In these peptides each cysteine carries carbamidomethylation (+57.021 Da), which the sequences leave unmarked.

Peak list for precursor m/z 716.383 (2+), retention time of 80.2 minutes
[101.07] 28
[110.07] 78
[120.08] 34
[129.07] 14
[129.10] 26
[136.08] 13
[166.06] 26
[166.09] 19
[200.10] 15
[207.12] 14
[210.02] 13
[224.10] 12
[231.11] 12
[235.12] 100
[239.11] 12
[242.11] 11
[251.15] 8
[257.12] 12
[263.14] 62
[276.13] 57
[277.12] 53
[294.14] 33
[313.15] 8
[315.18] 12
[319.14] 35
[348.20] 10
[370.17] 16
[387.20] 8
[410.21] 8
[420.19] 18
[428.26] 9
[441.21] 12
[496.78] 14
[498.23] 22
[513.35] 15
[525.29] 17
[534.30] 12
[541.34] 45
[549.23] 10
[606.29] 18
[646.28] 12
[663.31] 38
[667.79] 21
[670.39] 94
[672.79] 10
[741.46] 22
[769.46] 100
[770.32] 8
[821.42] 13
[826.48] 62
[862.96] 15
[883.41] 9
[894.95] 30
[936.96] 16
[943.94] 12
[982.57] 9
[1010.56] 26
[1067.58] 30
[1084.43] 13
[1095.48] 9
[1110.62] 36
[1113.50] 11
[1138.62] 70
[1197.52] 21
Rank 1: ASRLIEVGPSGAQF (confident, 99%)
Modifications: none
Elemental formula: C63H102N18O20
Theoretical neutral mass: 1430.7518 Da
Share of listed intensity explained: 58%
Bond coverage: 10 of 13
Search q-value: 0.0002
Taxon: Homo sapiens
Order not fixed by the main ion series: A1-R3, P9-S10
What each peak is:
imm(Q): 101.07
imm(F): 120.08
int. GA: 129.07
y1: 166.09
int. AQ: 200.10
int. GPS-H2O: 224.10
int. GPS: 242.11
int. GAQ: 257.12
y2-H2O: 276.13
y2-NH3: 277.12
y2: 294.14
int. PSGA: 313.15
b3: 315.18
b4: 428.26
int. PSGAQ: 441.21
b10-H2O^2: 496.78
a5: 513.35
b11-H2O^2: 525.29
b11^2: 534.30
b5: 541.34
y6: 606.29
y7-NH3: 646.28
y7: 663.31
b6: 670.39
a7: 741.46
b7: 769.46
b8: 826.48
a10: 982.57
b10: 1010.56
b11: 1067.58
a12: 1110.62
b12: 1138.62

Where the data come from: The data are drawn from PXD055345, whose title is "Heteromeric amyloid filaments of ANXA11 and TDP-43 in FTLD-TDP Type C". The origin of the sample is Homo sapiens. Experimental condition: material: prefrontal cortex, sarkosyl-insoluble filament extract; clinical group: FTLD-TDP type C; extract: sarkosyl-insoluble, chymotrypsin digest; fraction: 4. Proteins were proteolysed with chymotrypsin. Fragmentation: HCD; instrument: Q Exactive Plus.